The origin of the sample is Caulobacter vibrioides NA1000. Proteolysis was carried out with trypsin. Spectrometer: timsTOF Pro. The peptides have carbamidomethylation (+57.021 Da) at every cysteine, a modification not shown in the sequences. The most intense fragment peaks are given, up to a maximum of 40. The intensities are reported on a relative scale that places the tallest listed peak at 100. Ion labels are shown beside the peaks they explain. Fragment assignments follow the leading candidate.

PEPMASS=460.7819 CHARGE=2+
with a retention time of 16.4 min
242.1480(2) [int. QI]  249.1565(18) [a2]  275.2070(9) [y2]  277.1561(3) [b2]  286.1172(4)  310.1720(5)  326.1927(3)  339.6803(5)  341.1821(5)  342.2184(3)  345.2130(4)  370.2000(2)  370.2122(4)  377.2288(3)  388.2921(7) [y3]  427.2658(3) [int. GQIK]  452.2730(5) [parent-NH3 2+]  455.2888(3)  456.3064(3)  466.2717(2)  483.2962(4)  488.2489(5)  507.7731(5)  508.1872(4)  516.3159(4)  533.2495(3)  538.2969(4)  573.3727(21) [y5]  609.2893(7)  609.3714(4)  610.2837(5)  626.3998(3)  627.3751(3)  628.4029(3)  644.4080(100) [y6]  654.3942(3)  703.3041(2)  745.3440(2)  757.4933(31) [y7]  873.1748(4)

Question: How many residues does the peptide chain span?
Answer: 8 residues long.

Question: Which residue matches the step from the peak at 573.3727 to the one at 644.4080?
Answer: The residue matching the gap of 71.0353 is alanine (A), residue mass 71.0371.

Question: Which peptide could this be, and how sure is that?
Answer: {"YLAGQIKK": "99%"}

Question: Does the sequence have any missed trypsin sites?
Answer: The enzyme failed to cut after K7, giving a count of 1.

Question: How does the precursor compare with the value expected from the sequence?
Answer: Referenced to the computed m/z of 460.7818, the error is +0.2 ppm.

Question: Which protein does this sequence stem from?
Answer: Probable coniferyl aldehyde dehydrogenase (calB, Q9A777), residues 478 to 485.

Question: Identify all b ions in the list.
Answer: b2.